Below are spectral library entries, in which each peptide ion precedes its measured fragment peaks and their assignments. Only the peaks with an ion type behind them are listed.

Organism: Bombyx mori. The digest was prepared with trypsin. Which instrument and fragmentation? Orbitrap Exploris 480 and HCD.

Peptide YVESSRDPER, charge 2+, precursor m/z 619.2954
```
• 136.0760|19 <imm(Y)>
• 158.0928|2 <y1-17>
• 175.1194|37 <y1>
• 227.1028|1 <internal PE>
• 229.1183|1 <internal VE>
• 235.1445|23 <a2>
• 263.1393|8 <b2>
• 383.2057|4 <y3-18>
• 384.1890|4 <y3-17>
• 392.1816|2 <b3>
• 401.2153|100 <y3>
• 423.7076|10 <y7^2>
• 446.1982|3 <internal SSRD>
• 488.2311|2 <y8^2>
• 498.2314|1 <y4-18>
• 499.2169|1 <y4-17>
• 516.2444|2 <y4>
• 537.7626|1 <y9^2>
• 610.2912|5 <precursor-18^2>
• 610.7881|5 <precursor-17^2>
• 722.3476|3 <b6>
• 819.3607|3 <b7-18>
• 829.3815|7 <y7-17>
• 837.3753|90 <b7>
• 916.4252|1 <b8-18>
• 958.4257|15 <y8-17>
• 975.4527|1 <y8>
• 1057.4932|3 <y9-17>
• 1063.4711|11 <b9>
```
How sure: 99%

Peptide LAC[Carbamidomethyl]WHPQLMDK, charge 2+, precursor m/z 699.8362
```
• 147.1130|52 <y1>
• 157.1340|21 <a2>
• 159.0919|17 <imm(W)>
• 185.1294|16 <b2>
• 244.1304|7 <y2-18>
• 262.1397|27 <y2>
• 317.1659|6 <a3>
• 339.2039|14 <internal PQL>
• 345.1604|41 <b3>
• 393.1813|16 <y3>
• 470.2434|7 <internal PQLM>
• 484.1750|13 <internal C[Carbamidomethyl]WH>
• 506.2657|17 <y4>
• 555.2133|5 <internal AC[Carbamidomethyl]WH>
• 607.7777|12 <y9^2>
• 640.3048|19 <a5>
• 643.2950|14 <y10^2>
• 668.2992|18 <b5>
• 731.3770|100 <y6>
• 850.4266|13 <y7-18>
• 868.4380|21 <y7>
• 893.4195|11 <b7>
• 1006.5007|9 <b8>
• 1054.5149|14 <y8>
• 1137.5361|8 <b9>
• 1214.5549|12 <y9>
• 1252.5742|7 <b10>
```
How sure: 99%

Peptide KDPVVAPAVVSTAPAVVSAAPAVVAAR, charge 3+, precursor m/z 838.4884
```
• 175.1197|12 <y1>
• 187.1084|3 <internal VS>
• 197.1291|7 <internal PV>
• 199.1441|4 <internal VV>
• 240.1350|12 <internal APA>
• 244.1301|8 <b2>
• 268.1663|55 <internal VAP>
• 296.1981|7 <internal PVV>
• 312.1561|3 <internal DPV>
• 339.2024|9 <internal VAPA>
• 341.1816|4 <b3>
• 342.2162|5 <y7^2>
• 354.2077|3 <b7^2>
• 367.2355|26 <internal PVVA>
• 389.7281|8 <b8^2>
• 416.2633|5 <y4>
• 438.2743|12 <internal PAVVA>
• 439.2631|18 <b9^2>
• 440.2554|7 <b4>
• 454.2686|7 <internal PAVVS>
• 488.7962|18 <b10^2>
• 509.3087|4 <internal PAVVAA>
• 523.3075|7 <b11-18^2>
• 525.3082|4 <internal PAVVSA>
• 532.3144|3 <b11^2>
• 539.3216|19 <b5>
• 573.8318|11 <b12-18^2>
• 586.3644|4 <y6>
• 609.3499|21 <b13-18^2>
• 610.3578|30 <b6>
• 618.3607|4 <b13^2>
• 639.8835|3 <y14^2>
• 666.3981|4 <y7-17>
• 666.8781|3 <b14^2>
• 683.4225|92 <y7>
• 702.4030|5 <b15^2>
• 707.4171|4 <b7>
• 751.9367|3 <b16^2>
• 752.4332|4 <b16^2 M+1>
• 754.4594|60 <y8>
• 778.4498|21 <b8>
• 825.4971|53 <y9>
• 877.5169|51 <b9>
• 912.5291|100 <y10>
• 976.5858|15 <b10>
• 1011.5981|68 <y11>
• 1045.6125|5 <b11-18>
• 1063.6238|6 <b11>
• 1110.6693|19 <y12>
• 1146.6498|5 <b12-18>
• 1164.6632|8 <b12>
• 1181.7036|9 <y13>
• 1217.7026|9 <b13-18>
• 1235.7031|41 <b13>
• 1278.7572|79 <y14>
• 1403.7986|5 <b15>
```
How sure: 99%